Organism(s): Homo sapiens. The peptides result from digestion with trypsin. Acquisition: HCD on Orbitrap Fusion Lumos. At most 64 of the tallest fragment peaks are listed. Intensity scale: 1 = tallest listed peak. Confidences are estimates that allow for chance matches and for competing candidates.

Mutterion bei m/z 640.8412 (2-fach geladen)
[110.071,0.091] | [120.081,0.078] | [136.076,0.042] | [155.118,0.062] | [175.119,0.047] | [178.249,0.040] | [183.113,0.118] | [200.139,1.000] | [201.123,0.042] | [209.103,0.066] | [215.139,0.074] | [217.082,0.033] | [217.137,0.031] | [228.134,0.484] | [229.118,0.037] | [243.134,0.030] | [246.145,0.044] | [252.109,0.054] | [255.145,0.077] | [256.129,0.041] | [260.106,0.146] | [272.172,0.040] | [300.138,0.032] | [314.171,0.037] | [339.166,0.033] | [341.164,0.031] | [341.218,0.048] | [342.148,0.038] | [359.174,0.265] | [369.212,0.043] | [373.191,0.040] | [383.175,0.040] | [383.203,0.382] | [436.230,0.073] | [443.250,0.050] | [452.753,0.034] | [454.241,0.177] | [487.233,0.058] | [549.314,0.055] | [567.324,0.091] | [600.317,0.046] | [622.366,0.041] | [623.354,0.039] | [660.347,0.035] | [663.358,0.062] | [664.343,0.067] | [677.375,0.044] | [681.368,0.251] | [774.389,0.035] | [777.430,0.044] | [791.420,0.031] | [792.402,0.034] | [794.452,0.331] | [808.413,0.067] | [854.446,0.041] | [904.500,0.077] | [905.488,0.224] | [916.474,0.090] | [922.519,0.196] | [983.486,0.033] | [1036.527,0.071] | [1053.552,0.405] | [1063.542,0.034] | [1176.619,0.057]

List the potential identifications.
NLMQLNLAHNI
Confidence in the match: 0.99
Runners-up: none close

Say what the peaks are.
immonium H 110.071
a2 200.139
internal AH 209.103
b2 228.134
y2-NH3 229.118
y2 246.145
internal HN 252.109
internal MQ 260.106
b3-H2O 341.164
internal LNL 341.218
b3-NH3 342.148
b3 359.174
internal LMQ 373.191
y3 383.203
y4-H2O 436.230
y4 454.241
b4 487.233
y5 567.324
b5 600.317
y6-NH3 664.343
y6 681.368
y7-NH3 777.430
y7 794.452
y8-NH3 905.488
y9-NH3 1036.527
y9 1053.552

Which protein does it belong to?
Prolargin (PRELP, P51888), residues 222 to 232.